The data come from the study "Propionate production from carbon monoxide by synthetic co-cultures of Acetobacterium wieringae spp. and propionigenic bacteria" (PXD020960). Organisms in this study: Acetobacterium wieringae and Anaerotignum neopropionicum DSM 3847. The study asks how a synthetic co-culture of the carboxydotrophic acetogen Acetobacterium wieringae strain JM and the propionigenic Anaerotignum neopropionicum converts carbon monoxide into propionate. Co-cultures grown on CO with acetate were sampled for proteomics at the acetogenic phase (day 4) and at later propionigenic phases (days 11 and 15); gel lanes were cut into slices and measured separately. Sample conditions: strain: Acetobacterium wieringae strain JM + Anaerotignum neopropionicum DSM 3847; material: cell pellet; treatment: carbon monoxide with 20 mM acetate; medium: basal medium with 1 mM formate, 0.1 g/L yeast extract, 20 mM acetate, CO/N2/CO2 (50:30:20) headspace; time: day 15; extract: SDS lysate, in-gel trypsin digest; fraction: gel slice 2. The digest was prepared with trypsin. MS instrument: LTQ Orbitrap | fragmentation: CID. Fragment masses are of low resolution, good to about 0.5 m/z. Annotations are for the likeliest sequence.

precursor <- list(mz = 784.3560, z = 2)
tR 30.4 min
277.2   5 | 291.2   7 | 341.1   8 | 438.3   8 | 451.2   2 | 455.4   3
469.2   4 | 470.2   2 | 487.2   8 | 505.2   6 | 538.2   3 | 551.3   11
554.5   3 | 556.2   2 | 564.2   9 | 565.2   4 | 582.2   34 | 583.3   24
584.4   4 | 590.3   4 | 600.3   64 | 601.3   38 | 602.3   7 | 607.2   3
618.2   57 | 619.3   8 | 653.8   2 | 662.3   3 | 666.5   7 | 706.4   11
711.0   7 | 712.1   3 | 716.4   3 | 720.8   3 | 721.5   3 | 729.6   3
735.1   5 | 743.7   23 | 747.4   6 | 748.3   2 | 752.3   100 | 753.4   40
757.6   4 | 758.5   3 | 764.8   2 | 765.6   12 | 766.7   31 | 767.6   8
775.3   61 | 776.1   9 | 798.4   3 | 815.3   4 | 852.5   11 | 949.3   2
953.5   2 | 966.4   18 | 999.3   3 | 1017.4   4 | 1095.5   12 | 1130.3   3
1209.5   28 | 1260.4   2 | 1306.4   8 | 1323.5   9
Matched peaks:
291.2: y3 +GSK
438.3: y4 +F
551.3: y5 +L
753.4: y7 +SD
852.5: y8 +V
966.4: y9 +N
1095.5: y10 +E
1209.5: y11 +N
1323.5: y12 +N
662.3: y12++
711.0: y13++ +P
716.4: b6
815.3: b7 +V
1017.4: b9 +SD
341.1: b3-H2O
798.4: b7-NH3
999.3: b9-H2O
775.3: prec-H2O++
Possible peptides:
1. M[Oxidation]PNNENVSDLFGSK	very strong
Matched intensity: 30%; Backbone bonds with an ion: 10 of 13; Precursor neutral mass: 1566.697 Da